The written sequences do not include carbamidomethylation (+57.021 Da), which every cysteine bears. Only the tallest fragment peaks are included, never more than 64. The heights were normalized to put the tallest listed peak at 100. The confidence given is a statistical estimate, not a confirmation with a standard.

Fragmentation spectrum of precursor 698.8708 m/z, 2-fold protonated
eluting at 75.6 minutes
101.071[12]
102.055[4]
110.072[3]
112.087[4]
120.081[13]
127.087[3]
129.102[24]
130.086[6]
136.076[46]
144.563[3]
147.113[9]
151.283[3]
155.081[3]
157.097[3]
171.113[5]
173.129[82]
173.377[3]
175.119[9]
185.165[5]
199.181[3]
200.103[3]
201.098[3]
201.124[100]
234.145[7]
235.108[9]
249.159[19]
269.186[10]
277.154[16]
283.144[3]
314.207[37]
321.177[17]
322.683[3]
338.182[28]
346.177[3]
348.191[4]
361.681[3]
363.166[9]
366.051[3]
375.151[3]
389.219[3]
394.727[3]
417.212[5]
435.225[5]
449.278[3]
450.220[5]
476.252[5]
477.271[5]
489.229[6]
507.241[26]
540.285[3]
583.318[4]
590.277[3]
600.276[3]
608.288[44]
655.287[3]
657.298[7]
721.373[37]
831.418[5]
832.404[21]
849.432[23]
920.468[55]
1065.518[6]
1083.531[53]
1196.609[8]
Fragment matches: 101.071 imm. Q, 102.055 imm. E, 129.102 y1-H2O, 130.086 y1-NH3, 136.076 imm. Y, 147.113 y1, 173.129 a2, 200.103 AQ internal, 201.124 b2, 234.145 y2, 235.108 YA internal, 249.159 IY-CO internal, 277.154 IY internal, 314.207 b3, 321.177 y3, 348.191 IYA internal, 363.166 YAQ internal, 375.151 TGES internal, 449.278 a4, 450.220 y4, 476.252 IYAQ internal, 477.271 b4, 489.229 y5-H2O, 507.241 y5, 590.277 y6-H2O, 608.288 y6, 721.373 y7, 831.418 y8-H2O, 832.404 y8-NH3, 849.432 y8, 920.468 y9, 1065.518 y10-H2O, 1083.531 y10, 1196.609 y11
Proposed peptide: SLIYAQLTGESSK - 99%
Formula: C61H101N15O22; Calculated mass: 1395.7246 Da; Bonds covered: 11 of 12; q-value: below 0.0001; Residues whose order the peaks leave open: S1-L2

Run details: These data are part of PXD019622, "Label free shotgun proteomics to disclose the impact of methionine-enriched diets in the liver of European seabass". Biological source: Dicentrarchus labrax. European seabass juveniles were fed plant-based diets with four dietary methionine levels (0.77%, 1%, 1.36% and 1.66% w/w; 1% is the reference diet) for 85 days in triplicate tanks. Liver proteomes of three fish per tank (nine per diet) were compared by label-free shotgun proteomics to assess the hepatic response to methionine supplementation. The sample: material: liver; time: 85 days of feeding. Proteolysis was carried out with trypsin. Acquisition was done on Q Exactive.